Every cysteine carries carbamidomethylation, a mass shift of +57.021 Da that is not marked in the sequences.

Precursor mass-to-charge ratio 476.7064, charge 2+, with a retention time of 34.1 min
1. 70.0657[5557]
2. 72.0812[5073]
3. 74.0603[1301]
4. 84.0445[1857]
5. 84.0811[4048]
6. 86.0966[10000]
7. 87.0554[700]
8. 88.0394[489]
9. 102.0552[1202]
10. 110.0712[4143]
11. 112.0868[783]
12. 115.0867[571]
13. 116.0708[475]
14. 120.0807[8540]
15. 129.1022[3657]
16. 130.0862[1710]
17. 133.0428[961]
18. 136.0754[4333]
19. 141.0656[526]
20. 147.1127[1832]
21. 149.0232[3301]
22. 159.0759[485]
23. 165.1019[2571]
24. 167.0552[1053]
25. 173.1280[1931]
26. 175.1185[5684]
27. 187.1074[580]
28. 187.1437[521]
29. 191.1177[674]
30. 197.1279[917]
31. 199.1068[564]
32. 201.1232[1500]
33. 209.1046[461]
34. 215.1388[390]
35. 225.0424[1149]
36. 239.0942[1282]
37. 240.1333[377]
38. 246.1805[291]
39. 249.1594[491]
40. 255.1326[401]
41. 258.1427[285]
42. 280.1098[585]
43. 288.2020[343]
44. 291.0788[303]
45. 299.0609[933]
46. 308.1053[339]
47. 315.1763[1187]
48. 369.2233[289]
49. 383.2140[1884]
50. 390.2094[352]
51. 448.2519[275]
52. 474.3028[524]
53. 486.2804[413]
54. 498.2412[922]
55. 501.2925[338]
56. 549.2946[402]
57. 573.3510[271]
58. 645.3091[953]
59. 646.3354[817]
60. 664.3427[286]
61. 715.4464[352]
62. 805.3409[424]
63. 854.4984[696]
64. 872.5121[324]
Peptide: FCFDAHR
Est. probability: 0.99
Other candidates: none found
Elemental formula: C42H57N13O11S
Monoisotopic mass: 951.4021 Da
Precursor error: -4.1 ppm
Cleavages seen: 5 of 6
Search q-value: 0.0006
From protein: DUF4773 domain-containing protein (G4V6V0)
Residues: 288-294
Species: Schistosoma mansoni
Observed mass: 951.398 Da
Order not fixed by the main ion series: A5-H6
Fragment annotation: y1 at 175.12 | y3 at 383.21 | y4 at 498.24 | y5 at 645.31 | y6 at 805.34 | b2 at 308.11 | a2 at 280.11 | imm. D at 88.04 | imm. H at 110.07 | imm. R-NH3 at 112.09 | imm. F at 120.08 | imm. C(cam) at 133.04

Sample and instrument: The sample was taken from Schistosoma mansoni. The peptides result from digestion with trypsin.